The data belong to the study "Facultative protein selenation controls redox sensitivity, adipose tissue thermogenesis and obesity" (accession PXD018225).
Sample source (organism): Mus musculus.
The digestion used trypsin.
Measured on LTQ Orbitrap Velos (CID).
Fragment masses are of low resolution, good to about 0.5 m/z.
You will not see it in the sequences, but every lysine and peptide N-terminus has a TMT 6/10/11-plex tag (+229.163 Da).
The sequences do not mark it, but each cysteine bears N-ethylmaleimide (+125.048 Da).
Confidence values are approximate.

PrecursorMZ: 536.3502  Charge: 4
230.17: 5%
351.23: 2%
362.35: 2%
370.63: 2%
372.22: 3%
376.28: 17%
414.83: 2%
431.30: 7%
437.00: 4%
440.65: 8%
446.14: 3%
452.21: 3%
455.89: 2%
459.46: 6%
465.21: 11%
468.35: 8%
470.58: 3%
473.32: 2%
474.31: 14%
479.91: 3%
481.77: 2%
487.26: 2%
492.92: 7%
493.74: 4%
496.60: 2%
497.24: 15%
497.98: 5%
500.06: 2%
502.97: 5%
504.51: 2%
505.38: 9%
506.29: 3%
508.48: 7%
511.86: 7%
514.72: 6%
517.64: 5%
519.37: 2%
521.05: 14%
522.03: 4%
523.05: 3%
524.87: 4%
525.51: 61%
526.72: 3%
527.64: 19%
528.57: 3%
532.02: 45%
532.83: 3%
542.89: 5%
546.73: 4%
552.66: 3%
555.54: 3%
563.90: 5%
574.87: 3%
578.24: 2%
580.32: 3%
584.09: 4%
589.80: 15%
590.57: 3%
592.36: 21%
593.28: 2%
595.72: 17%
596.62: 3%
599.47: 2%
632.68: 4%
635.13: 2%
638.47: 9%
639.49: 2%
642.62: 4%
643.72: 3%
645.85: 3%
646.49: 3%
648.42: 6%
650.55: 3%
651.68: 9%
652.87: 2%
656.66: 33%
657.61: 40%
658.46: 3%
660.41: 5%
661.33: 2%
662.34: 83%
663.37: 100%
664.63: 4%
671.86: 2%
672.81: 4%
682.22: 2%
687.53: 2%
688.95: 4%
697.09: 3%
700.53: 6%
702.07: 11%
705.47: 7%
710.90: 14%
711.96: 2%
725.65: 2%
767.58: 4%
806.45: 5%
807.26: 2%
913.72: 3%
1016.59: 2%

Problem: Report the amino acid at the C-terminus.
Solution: K, lysine.

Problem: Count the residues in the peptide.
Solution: It contains 12 residues.

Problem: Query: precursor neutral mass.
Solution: That works out to 2141.372 Da: (m/z − 1.00728) × 4.

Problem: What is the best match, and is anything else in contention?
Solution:
1) KRLNRPLTLSEK: firm, 99%

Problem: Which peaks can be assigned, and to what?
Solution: 376.28 [y1], 505.38 [y2], 592.36 [y3], 705.47 [y4], 806.45 [y5], 1016.59 [y7], 589.80 [b11+++], 710.90 [b8-H2O++ or b8-NH3++], 532.02 [prec-H2O++++], 506.29 [y2 iso1], 593.28 [y3 iso1], 807.26 [y5 iso1]

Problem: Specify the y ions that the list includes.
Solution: y1, y2, y3, y4, y5 and y7.

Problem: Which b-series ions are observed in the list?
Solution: b11.

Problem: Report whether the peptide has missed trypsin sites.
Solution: 2, after K1 and R2.

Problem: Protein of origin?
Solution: Aconitate hydratase, mitochondrial (Aco2, Q99KI0), residues 57 to 68.